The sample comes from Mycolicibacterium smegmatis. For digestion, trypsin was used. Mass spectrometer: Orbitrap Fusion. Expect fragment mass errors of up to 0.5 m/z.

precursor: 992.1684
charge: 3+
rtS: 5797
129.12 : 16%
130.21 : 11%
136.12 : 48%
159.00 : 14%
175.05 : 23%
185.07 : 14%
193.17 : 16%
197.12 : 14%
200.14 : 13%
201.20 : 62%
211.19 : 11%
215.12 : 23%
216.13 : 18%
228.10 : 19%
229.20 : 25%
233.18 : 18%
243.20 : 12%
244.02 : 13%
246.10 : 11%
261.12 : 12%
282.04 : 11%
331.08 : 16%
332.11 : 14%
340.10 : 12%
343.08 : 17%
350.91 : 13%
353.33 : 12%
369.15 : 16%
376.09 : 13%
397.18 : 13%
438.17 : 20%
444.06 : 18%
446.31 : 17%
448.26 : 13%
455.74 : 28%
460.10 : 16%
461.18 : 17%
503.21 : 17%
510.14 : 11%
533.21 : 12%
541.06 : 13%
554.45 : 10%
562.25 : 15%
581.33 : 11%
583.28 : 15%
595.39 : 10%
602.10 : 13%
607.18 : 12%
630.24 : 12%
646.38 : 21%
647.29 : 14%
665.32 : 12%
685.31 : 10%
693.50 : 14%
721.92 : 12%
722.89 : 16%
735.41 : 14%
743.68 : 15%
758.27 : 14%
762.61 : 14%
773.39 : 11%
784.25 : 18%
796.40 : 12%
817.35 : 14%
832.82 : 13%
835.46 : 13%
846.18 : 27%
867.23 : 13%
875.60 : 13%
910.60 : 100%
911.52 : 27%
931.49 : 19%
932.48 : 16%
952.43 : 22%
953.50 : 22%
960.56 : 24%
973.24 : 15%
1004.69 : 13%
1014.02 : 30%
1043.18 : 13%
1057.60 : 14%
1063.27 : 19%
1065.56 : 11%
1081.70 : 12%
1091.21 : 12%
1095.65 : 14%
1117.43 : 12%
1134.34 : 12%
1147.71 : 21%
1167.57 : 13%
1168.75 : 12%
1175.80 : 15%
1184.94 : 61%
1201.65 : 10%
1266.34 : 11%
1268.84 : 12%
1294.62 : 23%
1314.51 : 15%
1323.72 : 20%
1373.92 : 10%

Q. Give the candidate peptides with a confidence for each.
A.
* DLTGGYGADVYIEGTGHTSAVPQGLNLLR (very high)

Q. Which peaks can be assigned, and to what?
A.
imm(Y) 136.12
y1 175.05
a2 201.20
b2-H2O 211.19
b2 229.20
y10++ or y16+++ 541.06
b6 607.18
b7-H2O 646.38
y6 685.31
b8 735.41
y17++ 875.60
y8 910.60
y8 M+1 911.52
b10-H2O 931.49
y20++ 1063.27
b22++ 1081.70
y11 1167.57
y23++ 1184.94
y24++ 1266.34
y12 1268.84
y25++ 1294.62
y27++ 1373.92

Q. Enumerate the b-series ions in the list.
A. b2, b6, b8 and b22.

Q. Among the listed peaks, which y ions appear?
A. y1, y6, y8, y11, y12, y17, y20, y23, y24, y25 and y27.

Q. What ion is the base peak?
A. The peak at m/z 910.60 belongs to y8, i.e. the last 8 residues (PQGLNLLR), charge 1+.